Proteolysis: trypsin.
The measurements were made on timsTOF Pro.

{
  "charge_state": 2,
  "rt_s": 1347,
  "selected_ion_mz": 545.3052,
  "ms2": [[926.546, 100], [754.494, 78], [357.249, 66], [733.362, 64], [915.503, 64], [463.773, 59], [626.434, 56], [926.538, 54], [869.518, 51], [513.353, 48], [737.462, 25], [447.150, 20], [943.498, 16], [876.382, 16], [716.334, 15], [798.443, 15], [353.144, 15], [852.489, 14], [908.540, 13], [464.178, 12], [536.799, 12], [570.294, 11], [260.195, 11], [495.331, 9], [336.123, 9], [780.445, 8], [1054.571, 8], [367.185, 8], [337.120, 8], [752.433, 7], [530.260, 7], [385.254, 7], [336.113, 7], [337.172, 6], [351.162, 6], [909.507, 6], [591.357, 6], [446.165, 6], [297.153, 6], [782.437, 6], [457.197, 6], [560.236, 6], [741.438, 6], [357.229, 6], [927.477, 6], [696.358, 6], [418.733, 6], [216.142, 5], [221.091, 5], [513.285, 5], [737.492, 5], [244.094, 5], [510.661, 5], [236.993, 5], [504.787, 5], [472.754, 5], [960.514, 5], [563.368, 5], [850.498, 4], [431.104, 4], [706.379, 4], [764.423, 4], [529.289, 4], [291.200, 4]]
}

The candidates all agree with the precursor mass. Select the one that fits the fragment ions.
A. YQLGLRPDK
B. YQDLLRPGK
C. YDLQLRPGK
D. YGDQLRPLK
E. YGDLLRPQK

D. Match counts for b and y ions: 3 for A, 3 for B, 3 for C, 14 for D and 7 for E.

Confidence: 99%
Peak assignments: 221.091 [b2], 244.094 [int(DQ)], 260.195 [y2], 336.123 [b3], 357.249 [y3], 367.185 [b6 2+], 446.165 [b4-H2O], 447.150 [b4-NH3], 463.773 [y8 2+], 464.178 [b4], 513.353 [y4], 536.799 [precursor-NH3 2+], 560.236 [b5-NH3], 626.434 [y5], 716.334 [b6-NH3], 733.362 [b6], 737.462 [y6-NH3], 754.494 [y6], 852.489 [y7-NH3], 869.518 [y7], 908.540 [y8-H2O], 909.507 [y8-NH3], 915.503 [a8], 926.538 [y8], 943.498 [b8]